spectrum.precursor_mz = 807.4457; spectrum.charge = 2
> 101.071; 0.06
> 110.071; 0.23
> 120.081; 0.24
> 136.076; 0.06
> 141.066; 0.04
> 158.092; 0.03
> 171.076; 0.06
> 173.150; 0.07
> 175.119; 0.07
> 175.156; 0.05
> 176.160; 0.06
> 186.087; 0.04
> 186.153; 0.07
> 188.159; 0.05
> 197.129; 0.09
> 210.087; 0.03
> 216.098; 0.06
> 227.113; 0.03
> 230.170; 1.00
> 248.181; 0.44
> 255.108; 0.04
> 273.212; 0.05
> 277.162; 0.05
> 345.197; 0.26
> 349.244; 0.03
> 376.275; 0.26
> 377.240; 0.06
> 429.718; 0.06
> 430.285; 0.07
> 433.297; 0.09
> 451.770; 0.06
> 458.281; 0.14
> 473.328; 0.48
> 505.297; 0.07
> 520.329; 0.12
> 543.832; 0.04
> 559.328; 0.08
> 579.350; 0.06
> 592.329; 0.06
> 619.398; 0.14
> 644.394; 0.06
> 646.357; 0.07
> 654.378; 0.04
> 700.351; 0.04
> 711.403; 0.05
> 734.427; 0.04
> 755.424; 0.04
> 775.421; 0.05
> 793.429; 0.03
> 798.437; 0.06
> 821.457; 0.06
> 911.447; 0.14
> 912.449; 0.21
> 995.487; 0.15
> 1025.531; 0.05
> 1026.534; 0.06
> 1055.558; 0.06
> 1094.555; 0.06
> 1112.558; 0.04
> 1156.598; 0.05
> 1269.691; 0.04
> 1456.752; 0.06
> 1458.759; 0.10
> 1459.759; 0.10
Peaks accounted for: 120.081 imm(F); 230.170 intact tag; 345.197 b1; 376.275 y1; 430.285 a2; 433.297 y2; 458.281 b2; 520.329 y3; 559.328 b3; 619.398 y4; 646.357 b4; 734.427 y5; 775.421 b5-H2O; 793.429 b5; 798.437 precursor-H2O 2+; 821.457 y6; 995.487 b7; 1055.558 y8; 1094.555 b8; 1156.598 y9; 1269.691 y10
Possible sequences:
- (+229.16)-DLTSFSDVSGK(+229.16) (99%)
Modifications: a TMT 6/10/11-plex tag on the N-terminus and a TMT 6/10/11-plex tag on K11 | Calculated monoisotopic mass: 1612.8714 Da | Share of listed intensity explained: 46% | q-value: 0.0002 | Protein match: Vitellogenin-1 (LOC100698692, I3JK86) | Position in protein: 1496-1506 | Taxon: Oreochromis niloticus | Neutral mass: 1612.877 Da

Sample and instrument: Taxonomy: Oreochromis niloticus niloticus. Recorded for this sample: fraction: 10. Digestion: trypsin. Measured on Q Exactive (HCD).